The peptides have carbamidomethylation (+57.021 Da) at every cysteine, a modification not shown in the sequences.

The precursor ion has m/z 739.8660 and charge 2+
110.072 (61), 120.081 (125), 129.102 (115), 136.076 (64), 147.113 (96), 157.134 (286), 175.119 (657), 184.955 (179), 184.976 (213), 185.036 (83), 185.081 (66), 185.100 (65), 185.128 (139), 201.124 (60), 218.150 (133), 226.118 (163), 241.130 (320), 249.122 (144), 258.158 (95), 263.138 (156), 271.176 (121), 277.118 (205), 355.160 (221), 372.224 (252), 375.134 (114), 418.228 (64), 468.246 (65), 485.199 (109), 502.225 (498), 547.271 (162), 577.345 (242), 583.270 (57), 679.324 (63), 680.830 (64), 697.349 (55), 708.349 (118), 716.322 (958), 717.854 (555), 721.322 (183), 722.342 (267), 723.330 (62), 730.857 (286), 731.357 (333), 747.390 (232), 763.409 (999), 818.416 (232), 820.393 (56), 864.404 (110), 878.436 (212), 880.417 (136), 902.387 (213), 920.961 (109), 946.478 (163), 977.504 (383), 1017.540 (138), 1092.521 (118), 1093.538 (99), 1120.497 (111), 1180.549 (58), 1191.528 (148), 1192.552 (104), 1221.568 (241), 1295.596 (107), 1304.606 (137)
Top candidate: TREDVDGEFAALR, 99%
Modifications: none
Calculated monoisotopic mass: 1477.7161 Da
Explained intensity: 58%
Bonds covered: 9 of 12
Protein: Obscurin (PSYICH_LOCUS8494, A0A9P0GFX6)
Taxon: Psylliodes chrysocephalus
Precursor neutral mass: 1477.717 Da
Order taken from the database: T1-R2, G7-E8, F9-A10
Labelled peaks:
120.081: imm(F)
157.134: internal AL-CO
175.119: y1+
185.128: internal AL
241.130: b2-NH3+
249.122: internal EF-CO
258.158: b2+
271.176: y2-NH3+
277.118: internal EF
485.199: b4-NH3+
502.225: b4+
577.345: y5+
680.830: y12-NH3++
716.322: b6+
730.857: precursor-H2O++
731.357: precursor-NH3++
763.409: y7+
878.436: y8+
902.387: b8+
977.504: y9+
1092.521: y10+
1120.497: b10+
1191.528: b11+
1221.568: y11+
1304.606: b12+

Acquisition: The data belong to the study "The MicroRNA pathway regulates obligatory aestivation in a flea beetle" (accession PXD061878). The sample was prepared from Psylliodes chrysocephalus. Conditions of this sample: material: whole body, adult females (pool of 4). Enzyme used for proteolysis: trypsin. Mass spectrometer Q Exactive, fragmentation HCD.